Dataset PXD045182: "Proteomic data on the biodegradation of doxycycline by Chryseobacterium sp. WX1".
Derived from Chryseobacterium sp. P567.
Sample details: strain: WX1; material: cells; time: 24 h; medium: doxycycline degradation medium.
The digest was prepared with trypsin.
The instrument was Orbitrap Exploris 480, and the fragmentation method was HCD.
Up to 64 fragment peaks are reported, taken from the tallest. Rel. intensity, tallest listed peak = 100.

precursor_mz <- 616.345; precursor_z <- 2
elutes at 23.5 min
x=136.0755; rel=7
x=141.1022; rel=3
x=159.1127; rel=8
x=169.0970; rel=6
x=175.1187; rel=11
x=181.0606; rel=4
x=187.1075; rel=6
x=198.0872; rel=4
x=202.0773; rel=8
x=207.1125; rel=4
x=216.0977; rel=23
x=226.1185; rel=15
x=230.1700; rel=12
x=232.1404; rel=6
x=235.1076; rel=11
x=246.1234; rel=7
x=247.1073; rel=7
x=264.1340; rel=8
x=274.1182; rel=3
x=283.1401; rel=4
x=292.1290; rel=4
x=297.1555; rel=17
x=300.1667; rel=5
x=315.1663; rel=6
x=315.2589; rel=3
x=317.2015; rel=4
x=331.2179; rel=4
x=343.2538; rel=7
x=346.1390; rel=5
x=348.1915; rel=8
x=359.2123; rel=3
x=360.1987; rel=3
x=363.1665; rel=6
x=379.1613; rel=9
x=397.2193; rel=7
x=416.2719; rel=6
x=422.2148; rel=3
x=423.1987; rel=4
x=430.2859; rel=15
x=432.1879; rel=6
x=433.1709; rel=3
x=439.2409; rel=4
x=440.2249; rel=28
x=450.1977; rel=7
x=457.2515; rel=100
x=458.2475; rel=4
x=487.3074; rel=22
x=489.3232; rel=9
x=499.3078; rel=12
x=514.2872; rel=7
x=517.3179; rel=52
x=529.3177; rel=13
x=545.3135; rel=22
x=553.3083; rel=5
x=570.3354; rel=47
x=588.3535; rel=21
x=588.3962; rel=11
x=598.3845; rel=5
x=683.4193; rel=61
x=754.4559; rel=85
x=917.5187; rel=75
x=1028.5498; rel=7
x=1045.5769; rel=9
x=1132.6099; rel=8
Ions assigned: 175.1187 -> y1 +R, 232.1404 -> y2 +G, 360.1987 -> y3 +Q, 457.2515 -> y4 +P, 570.3354 -> y5 +L, 683.4193 -> y6 +L, 754.4559 -> y7 +A, 917.5187 -> y8 +Y, 1045.5769 -> y9 +Q, 1132.6099 -> y10 +S, 187.1075 -> b2 +VS, 315.1663 -> b3 +Q, 439.2409 -> y4-H2O, 440.2249 -> y4-NH3, 553.3083 -> y5-NH3, 1028.5498 -> y9-NH3, 169.0970 -> b2-H2O, 297.1555 -> b3-H2O, 159.1127 -> a2, 198.0872 -> int. SQ-H2O, 207.1125 -> int. YA-CO, 216.0977 -> int. SQ, 226.1185 -> int. PQ, 235.1076 -> int. YA, 264.1340 -> int. QY-CO, 283.1401 -> int. PQG, 292.1290 -> int. QY, 348.1915 -> int. YAL, 363.1665 -> int. QYA, 379.1613 -> int. SQY, 450.1977 -> int. SQYA, 136.0755 -> imm Y
Best candidate: VSQYALLPQGR, 0.99
Modified residues: none
Chemical formula: C55H90N16O16
Monoisotopic mass: 1230.6721 Da
Share of listed intensity explained: 67%
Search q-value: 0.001
Observed mass: 1230.675 Da
Order taken from the database: none